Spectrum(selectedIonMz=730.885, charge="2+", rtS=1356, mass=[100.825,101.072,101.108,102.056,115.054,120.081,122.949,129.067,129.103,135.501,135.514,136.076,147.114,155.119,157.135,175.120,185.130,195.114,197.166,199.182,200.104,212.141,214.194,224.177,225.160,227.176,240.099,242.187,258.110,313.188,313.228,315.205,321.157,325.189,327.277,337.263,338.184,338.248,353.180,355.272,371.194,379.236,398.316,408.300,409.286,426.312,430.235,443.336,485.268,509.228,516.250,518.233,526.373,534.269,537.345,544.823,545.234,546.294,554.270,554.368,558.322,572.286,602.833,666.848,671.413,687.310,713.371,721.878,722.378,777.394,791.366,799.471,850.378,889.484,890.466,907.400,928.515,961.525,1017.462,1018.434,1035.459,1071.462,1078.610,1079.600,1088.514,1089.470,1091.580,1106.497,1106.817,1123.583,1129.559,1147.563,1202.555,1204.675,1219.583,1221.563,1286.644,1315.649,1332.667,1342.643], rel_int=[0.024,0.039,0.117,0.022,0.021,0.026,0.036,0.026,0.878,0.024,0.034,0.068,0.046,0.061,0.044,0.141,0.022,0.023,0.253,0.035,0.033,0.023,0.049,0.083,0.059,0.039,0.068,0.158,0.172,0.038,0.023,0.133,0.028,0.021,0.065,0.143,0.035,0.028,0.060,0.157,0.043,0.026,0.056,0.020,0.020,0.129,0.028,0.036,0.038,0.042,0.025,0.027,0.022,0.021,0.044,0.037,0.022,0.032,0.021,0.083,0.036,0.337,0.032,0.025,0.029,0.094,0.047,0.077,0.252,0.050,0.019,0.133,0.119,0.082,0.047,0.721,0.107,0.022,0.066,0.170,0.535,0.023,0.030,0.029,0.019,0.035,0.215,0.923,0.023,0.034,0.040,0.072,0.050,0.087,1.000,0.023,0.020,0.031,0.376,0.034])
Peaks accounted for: 175.120 y1 | 338.184 y2 | 572.286 y4 | 687.310 y5 | 850.378 y6 | 907.400 y7 | 1035.459 y8 | 518.233 y8^2+ | 1106.497 y9 | 1219.583 y10 | 1332.667 y11 | 242.187 b2 | 355.272 b3 | 426.312 b4 | 554.368 b5 | 889.484 b8 | 1123.583 b10 | 1286.644 b11 | 321.157 y2-17 | 554.270 y4-18 | 1018.434 y8-17 | 509.228 y8-18^2+ | 1089.470 y9-17 | 545.234 y9-17^2+ | 1202.555 y10-17 | 1315.649 y11-17 | 224.177 b2-18 | 225.160 b2-17 | 337.263 b3-18 | 338.248 b3-17 | 408.300 b4-18 | 409.286 b4-17 | 537.345 b5-17 | 101.108 a1 | 214.194 a2 | 327.277 a3 | 398.316 a4 | 526.373 a5 | 721.878 parent-18^2+ | 157.135 int. LA-28 | 185.130 int. LA | 199.182 int. LL-28 | 200.104 int. AQ | 227.176 int. LL | 313.188 int. LAQ | 101.072 immonium Q | 120.081 immonium F | 136.076 immonium Y
Possible peptides:
#1 KLLAQGYDSFYR	confident, 99%
Calculated mass: 1459.7460 Da | Intensity explained: 64% | Backbone bonds with an ion: 10 of 11 | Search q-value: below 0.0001 | Organism: Acididesulfobacillus acetoxydans | Observed mass: 1459.755 Da | Order taken from the database: S9-F10

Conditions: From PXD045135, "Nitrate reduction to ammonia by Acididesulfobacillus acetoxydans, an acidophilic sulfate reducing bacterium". Source species: Acididesulfobacillus acetoxydans. Experimental condition: strain: DSM 29876; material: cells; medium: anoxic basal medium with glycerol and yeast extract; time: mid-exponential phase; treatment: nitrate as electron acceptor (20 mM nitrate). The peptides come from proteins digested with trypsin. Instrument and fragmentation method: Orbitrap Exploris 480, HCD.